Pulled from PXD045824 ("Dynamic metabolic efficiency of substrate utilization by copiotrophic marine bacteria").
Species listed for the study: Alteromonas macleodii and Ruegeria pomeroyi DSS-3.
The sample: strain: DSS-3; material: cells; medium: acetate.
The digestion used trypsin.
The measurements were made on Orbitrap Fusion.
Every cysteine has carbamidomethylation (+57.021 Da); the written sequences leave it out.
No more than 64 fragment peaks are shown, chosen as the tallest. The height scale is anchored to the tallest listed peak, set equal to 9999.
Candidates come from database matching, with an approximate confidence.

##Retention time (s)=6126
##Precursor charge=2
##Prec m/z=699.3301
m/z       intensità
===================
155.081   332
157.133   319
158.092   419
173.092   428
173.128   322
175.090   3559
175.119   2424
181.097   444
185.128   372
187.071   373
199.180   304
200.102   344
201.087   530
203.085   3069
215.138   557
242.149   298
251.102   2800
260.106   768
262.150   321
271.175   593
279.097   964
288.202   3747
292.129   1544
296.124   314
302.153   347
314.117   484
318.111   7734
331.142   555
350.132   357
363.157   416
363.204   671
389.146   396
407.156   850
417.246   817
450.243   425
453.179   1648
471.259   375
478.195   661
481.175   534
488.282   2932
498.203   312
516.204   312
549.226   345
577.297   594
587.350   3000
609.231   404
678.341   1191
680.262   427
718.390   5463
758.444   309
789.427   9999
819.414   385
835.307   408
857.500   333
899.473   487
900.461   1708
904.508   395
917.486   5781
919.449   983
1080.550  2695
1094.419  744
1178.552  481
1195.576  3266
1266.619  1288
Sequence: MADYQAMVAELR (prob. 99%)
Modifications: none; Error: -1.6 ppm; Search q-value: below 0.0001; Source protein: Histidine--tRNA ligase (hisS, Q5LVN3); Protein positions: 393-404; Stretches of unproven order: none
Interpreted peaks:
y1 +R 175.119
y2 +L 288.202
y3 +E 417.246
y4 +A 488.282
y5 +V 587.350
y6 +M 718.390
y7 +A 789.427
y8 +Q 917.486
y9 +Y 1080.550
y10 +D 1195.576
y11 +A 1266.619
b2 +MA 203.085
b3 +D 318.111
b4 +Y 481.175
b5 +Q 609.231
y1-NH3 158.092
y2-NH3 271.175
y4-NH3 471.259
y8-H2O 899.473
y8-NH3 900.461
y8-H2O^2 450.243
y10-NH3 1178.552
a2 175.090
a4 453.179
internal AE-CO 173.092
internal AD 187.071
internal QA 200.102
internal AE 201.087
internal DY-CO 251.102
internal DY 279.097
internal YQ 292.129
internal AMV 302.153
internal QAM 331.142
internal ADY 350.132
internal DYQ 407.156
internal ADYQ 478.195